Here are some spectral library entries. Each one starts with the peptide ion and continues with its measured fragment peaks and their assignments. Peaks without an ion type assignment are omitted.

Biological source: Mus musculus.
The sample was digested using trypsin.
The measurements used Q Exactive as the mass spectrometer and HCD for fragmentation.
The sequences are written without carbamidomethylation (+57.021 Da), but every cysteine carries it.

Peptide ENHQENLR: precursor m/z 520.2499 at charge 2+
84.0451, 0.195 imm(E-H2O);
86.0972, 0.400 imm(L/I);
101.0716, 0.112 imm(Q);
102.0557, 0.147 a1+;
110.0719, 0.949 imm(H);
158.0932, 0.079 y1-NH3+;
175.1196, 0.470 y1+;
226.0827, 0.085 b2-H2O+;
266.1259, 0.077 internal-HQ;
363.1419, 0.291 b3-H2O+;
364.1250, 0.158 b3-NH3+;
380.1700, 0.078 internal-NHQ;
398.7079, 1.000 y6++;
402.2482, 0.213 y3+;
447.2180, 0.139 y7-NH3++;
455.7289, 0.166 y7++;
491.2025, 0.084 b4-H2O+;
511.2459, 0.974 parent-H2O++;
531.2905, 0.516 y4+;
641.3416, 0.144 y5-H2O+;
642.3220, 0.149 y5-NH3+;
659.3490, 0.902 y5+;
796.4104, 0.216 y6+
Reliability: 0.99

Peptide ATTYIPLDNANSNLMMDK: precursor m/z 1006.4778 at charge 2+
173.0920, 0.025 b2+;
183.1489, 0.038 internal-IP-CO;
211.1439, 0.024 internal-IP;
237.1232, 0.097 internal-TY-CO;
249.1594, 0.047 internal-YI-CO;
256.1290, 0.303 b3-H2O+;
262.1398, 0.044 y2+;
265.1180, 0.110 internal-TY;
274.1396, 0.102 b3+;
277.1554, 0.031 internal-YI;
326.1713, 0.041 internal-PLD;
378.2019, 0.028 internal-TYI;
393.1792, 0.093 y3+;
409.2080, 0.174 a4+;
419.1921, 0.380 b4-H2O+;
437.2029, 0.224 b4+;
511.2534, 0.048 internal-PLDNA;
522.2923, 0.097 a5+;
524.2211, 0.055 y4+;
532.2789, 0.069 b5-H2O+;
550.2912, 0.047 b5+;
637.3051, 0.034 y5+;
731.8369, 0.140 y13++;
751.3509, 0.042 y6+;
838.3731, 0.052 y7+;
952.4200, 0.073 y8+;
1023.4636, 0.039 y9+;
1137.5060, 0.088 y10+;
1252.5304, 0.102 y11+;
1444.6600, 0.073 y13-H2O+;
1445.6447, 0.103 y13-NH3+;
1462.6663, 1.000 y13+;
1575.7528, 0.046 y14+
Reliability: 0.99